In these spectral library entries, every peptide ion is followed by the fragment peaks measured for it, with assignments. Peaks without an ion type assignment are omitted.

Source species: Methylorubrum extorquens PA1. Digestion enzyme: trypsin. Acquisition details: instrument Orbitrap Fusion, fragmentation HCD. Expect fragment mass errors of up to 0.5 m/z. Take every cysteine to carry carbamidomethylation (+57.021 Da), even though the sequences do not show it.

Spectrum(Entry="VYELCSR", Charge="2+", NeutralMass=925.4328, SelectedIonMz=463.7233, peaks=[(136.10, 1000, "imm(Y)"), (175.09, 75, "y1"), (235.14, 859, "a2"), (262.23, 72, "y2"), (263.10, 177, "b2"), (405.25, 113, "y3-17 or y6-18^2"), (422.30, 195, "y3"), (535.34, 382, "y4"), (536.41, 49, "y4 M+1"), (646.42, 126, "y5-18"), (664.35, 1000, "y5"), (827.45, 253, "y6"), (828.35, 56, "y6 M+1")])
Confidence: 0.99

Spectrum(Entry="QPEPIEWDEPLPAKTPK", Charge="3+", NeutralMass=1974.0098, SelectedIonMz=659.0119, peaks=[(130.23, 70, "y1-17"), (159.04, 114, "imm(W)"), (209.19, 106, "b2-17"), (226.11, 83, "b2"), (321.25, 260, "y6^2"), (345.16, 105, "y3"), (426.52, 161, "y8^2"), (508.73, 49, "y13^3"), (541.11, 196, "y14^3"), (548.29, 105, "y10^2 or b5-17"), (632.57, 86, "y11-18^2"), (641.48, 1000, "y6 or y11^2"), (676.35, 91, "b6-18"), (677.35, 118, "b6-17"), (705.82, 69, "y12^2"), (762.60, 114, "y13^2"), (811.32, 299, "y14^2"), (851.58, 317, "y8"), (852.56, 150, "y8 M+1"), (977.53, 97, "b8-18"), (978.58, 62, "b8-18 M+1")])
Confidence: 0.99

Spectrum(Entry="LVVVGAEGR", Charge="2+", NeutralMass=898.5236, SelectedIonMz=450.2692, peaks=[(157.13, 51, "y1-18"), (158.12, 88, "y1-17"), (175.14, 211, "y1"), (185.14, 985, "a2"), (213.15, 892, "b2"), (232.09, 223, "y2"), (312.19, 222, "b3"), (432.21, 84, "y4"), (489.31, 1000, "y5"), (490.11, 150, "y5 M+1"), (588.39, 573, "y6"), (589.40, 133, "y6 M+1"), (687.43, 892, "y7"), (688.47, 203, "y7 M+1")])
Confidence: 0.99

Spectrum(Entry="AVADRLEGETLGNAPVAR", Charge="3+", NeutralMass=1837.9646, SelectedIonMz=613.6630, peaks=[(143.13, 363, "a2"), (171.10, 182, "b2"), (175.16, 178, "y1"), (221.64, 242, "y4^2"), (442.31, 348, "y4"), (513.39, 145, "y5"), (521.79, 128, "b10^2"), (627.41, 455, "y6"), (667.44, 247, "y7-17"), (684.44, 1000, "y7"), (685.39, 337, "y7 M+1"), (699.32, 251, "b14^2"), (797.50, 147, "y8"), (835.15, 346, "y16^2"), (1010.60, 94, "y10-17")])
Confidence: 0.99